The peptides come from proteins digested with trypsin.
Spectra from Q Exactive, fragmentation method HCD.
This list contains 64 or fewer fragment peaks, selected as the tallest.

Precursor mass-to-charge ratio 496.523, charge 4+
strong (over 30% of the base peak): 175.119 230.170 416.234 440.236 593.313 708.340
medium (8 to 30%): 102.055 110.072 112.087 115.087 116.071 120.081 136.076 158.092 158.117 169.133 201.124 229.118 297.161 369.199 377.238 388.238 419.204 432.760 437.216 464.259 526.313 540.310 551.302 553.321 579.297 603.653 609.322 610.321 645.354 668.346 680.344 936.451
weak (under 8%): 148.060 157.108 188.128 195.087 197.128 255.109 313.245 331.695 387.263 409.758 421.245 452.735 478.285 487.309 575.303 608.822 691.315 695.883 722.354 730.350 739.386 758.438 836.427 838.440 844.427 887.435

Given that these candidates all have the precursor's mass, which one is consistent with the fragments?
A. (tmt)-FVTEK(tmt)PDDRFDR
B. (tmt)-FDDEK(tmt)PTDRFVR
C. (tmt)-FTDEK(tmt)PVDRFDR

Choose C, (tmt)-FTDEK(tmt)PVDRFDR. Per candidate, the matched b and y ions number 8 for A, 3 for B and 14 for C.

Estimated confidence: 99%
Peaks accounted for:
175.119	y1
230.170	intact tag
708.340	y5
593.313	b3
297.161	y4^2+
120.081	F immonium
102.055	E immonium
540.310	b5^2+
112.087	R-17 immonium
377.238	b1
158.092	y1-17
437.216	y3
603.653	b11^3+
419.204	y3-18
464.259	y9^3+
421.245	y8^3+
478.285	b2
722.354	b4
575.303	b3-18
157.108	y1-18
452.735	y7^2+
887.435	y7-17
730.350	PVDRFD internal
691.315	y5-17
695.883	b8^2+